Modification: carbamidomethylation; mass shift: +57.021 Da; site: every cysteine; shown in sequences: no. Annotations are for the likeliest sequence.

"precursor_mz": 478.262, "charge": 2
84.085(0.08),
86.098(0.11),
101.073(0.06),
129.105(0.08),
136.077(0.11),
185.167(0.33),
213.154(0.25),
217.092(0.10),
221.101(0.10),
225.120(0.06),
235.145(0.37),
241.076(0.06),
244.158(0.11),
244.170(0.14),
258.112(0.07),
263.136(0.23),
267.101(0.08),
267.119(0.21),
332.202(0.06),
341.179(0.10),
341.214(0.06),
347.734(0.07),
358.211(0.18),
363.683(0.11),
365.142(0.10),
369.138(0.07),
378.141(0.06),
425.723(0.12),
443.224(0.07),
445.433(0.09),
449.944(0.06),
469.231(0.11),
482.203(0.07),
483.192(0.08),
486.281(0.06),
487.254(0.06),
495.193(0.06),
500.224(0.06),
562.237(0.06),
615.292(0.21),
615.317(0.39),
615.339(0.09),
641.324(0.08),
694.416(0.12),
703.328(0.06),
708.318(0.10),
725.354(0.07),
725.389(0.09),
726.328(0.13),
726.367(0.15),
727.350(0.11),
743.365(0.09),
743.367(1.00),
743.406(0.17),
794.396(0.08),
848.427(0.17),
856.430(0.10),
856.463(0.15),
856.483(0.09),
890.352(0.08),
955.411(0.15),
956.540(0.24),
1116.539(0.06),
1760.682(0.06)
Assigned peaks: immonium L/I at 86.098, immonium Q at 101.073, a2 at 185.167, y2 at 244.170, y3-NH3 at 341.179, b3 at 341.214, y3 at 358.211, y6-NH3++ at 363.683, y4 at 486.281, y5 at 615.317, y6-H2O at 725.354, y6-NH3 at 726.328, y6 at 743.367, y7 at 856.463
Sequences that fit:
  VLQEQNPK (98%)
Chemical formula: C41H70N12O14
Calculated mass: 954.5134 Da
Matched intensity: 35%
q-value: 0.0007
Measured neutral mass: 954.509 Da

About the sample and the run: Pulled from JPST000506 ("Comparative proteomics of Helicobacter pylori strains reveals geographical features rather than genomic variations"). The study profiles the whole proteomes of 7 Helicobacter pylori strains by LC-MS/MS. It searches the data against a non-redundant tryptic peptide database built from 52 sequenced H. pylori genomes, so that strains without a sequenced genome can also be analysed. Strains are clustered by proteome profile and compared with genome-based clustering, and phosphorylation sites are identified. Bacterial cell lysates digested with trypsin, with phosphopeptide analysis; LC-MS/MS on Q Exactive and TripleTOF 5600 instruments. The sample: organism: Helicobacter pylori. Peptides were generated by digestion with trypsin.